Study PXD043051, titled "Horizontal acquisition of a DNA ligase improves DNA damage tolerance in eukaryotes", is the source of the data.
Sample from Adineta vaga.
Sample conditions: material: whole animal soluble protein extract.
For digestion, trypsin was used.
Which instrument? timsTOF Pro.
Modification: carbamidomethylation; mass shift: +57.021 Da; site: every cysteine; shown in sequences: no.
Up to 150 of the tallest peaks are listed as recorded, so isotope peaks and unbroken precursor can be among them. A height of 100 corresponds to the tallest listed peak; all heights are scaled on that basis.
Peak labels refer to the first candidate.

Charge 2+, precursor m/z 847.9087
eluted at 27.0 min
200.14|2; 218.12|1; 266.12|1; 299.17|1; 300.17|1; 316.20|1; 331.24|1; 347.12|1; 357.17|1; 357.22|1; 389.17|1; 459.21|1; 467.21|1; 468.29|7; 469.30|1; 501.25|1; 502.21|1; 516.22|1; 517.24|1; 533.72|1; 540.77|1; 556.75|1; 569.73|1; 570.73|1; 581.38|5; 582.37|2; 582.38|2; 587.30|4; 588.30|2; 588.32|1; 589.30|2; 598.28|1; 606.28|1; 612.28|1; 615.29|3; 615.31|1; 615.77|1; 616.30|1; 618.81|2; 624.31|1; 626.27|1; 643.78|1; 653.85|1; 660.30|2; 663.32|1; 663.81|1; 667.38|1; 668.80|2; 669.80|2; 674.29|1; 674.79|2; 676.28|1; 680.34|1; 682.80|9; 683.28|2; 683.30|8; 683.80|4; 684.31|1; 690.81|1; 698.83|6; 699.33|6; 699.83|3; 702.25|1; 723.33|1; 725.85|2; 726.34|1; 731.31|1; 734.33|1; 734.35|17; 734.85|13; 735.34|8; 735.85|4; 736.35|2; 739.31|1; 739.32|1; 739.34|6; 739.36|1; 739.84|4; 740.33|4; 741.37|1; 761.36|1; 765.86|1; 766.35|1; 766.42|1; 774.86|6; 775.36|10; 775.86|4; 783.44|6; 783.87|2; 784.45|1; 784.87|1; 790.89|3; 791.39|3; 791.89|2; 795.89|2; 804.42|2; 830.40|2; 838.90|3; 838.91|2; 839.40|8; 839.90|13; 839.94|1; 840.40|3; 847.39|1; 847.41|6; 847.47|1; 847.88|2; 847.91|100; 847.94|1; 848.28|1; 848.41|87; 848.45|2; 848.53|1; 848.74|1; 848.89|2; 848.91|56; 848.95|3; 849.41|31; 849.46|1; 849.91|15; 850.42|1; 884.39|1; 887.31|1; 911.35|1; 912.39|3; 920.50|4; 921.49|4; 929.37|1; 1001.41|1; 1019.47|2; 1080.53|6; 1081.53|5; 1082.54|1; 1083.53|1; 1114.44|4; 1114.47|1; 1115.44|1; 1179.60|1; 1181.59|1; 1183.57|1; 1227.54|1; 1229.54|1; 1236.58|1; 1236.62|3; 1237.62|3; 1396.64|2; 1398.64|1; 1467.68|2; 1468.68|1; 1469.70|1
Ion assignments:
mz,ion
331.24,y3
468.29,y4
581.38,y5
783.44,y7
920.50,y8
1080.53,y9
540.77,y9++
1179.60,y10
1236.62,y11
618.81,y11++
1396.64,y12
698.83,y12++
1467.68,y13
734.35,y13++
790.89,y14++
299.17,b3
459.21,b4
516.22,b5
615.29,b6
912.39,b8
1114.44,b10
1227.54,b11
682.80,b12++
739.34,b13++
774.86,b14++
766.42,y7-NH3
765.86,b14-H2O++
200.14,a2
587.30,a6
884.39,a8
838.90,prec-H2O++
839.40,prec-NH3++
847.91,prec++
582.38,y5 iso1
588.30,a6 iso1
616.30,b6 iso1
683.30,b12++ iso1
683.80,b12++ iso2
684.31,b12++ iso3
699.33,y12++ iso1
699.83,y12++ iso2
734.85,y13++ iso1
735.34,y13++ iso2
735.85,y13++ iso3
739.84,b13++ iso1
740.33,b13++ iso2
775.36,b14++ iso1
775.86,b14++ iso2
784.45,y7 iso1
791.39,y14++ iso1
791.89,y14++ iso2
839.90,prec-NH3++ iso1
840.40,prec-NH3++ iso2
848.41,prec++ iso1
1081.53,y9 iso1
1082.54,y9 iso2
1115.44,b10 iso1
1237.62,y11 iso1
1468.68,y13 iso1
Leading candidate: NIACGVCHSDLHLAK (99%)
Modifications: only the fixed ones
Formula: C70H115N23O22S2
Error: +0.0 ppm
Explained intensity: 66%
Precursor neutral mass: 1693.803 Da